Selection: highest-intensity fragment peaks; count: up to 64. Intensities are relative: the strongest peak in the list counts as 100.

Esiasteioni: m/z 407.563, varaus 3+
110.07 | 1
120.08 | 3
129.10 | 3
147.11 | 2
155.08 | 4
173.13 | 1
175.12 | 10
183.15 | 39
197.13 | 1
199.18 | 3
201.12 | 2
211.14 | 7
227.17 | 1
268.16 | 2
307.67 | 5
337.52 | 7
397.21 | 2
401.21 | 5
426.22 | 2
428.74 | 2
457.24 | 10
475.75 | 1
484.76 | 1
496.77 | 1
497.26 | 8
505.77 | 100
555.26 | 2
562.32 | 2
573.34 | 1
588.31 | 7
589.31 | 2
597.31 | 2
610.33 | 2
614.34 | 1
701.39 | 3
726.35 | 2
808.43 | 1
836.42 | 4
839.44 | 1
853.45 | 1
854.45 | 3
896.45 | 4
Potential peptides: {"PIPGLEGRPER": "very high, 99%"}
Calculated monoisotopic mass: 1219.6673 Da | Share of listed intensity explained: 82% | Bonds covered: 7 of 10 | Precursor neutral mass: 1219.667 Da
Peaks accounted for:
110.07 | 1 "?"
120.08 | 3 "?"
129.10 | 3 "?"
147.11 | 2 "?"
155.08 | 4 "internal PG"
173.13 | 1 "?"
175.12 | 10 "y1"
183.15 | 39 "a2"
197.13 | 1 "?"
199.18 | 3 "?"
201.12 | 2 "?"
211.14 | 7 "b2"
227.17 | 1 "?"
268.16 | 2 "internal IPG"
307.67 | 5 "y5++"
337.52 | 7 "y9+++"
397.21 | 2 "internal PGLE"
401.21 | 5 "y3"
426.22 | 2 "?"
428.74 | 2 "y7++"
457.24 | 10 "y8++"
475.75 | 1 "?"
484.76 | 1 "?"
496.77 | 1 "y9-H2O++"
497.26 | 8 "y9-NH3++"
505.77 | 100 "y9++"
555.26 | 2 "?"
562.32 | 2 "y10++"
573.34 | 1 "?"
588.31 | 7 "?"
589.31 | 2 "?"
597.31 | 2 "y5-NH3"
610.33 | 2 "internal PGLEGR"
614.34 | 1 "y5"
701.39 | 3 "?"
726.35 | 2 "y6-NH3"
808.43 | 1 "?"
836.42 | 4 "?"
839.44 | 1 "y7-NH3"
853.45 | 1 "?"
854.45 | 3 "?"
896.45 | 4 "y8-NH3"

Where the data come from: The sample was taken from Homo sapiens. The peptide ions were fragmented by HCD.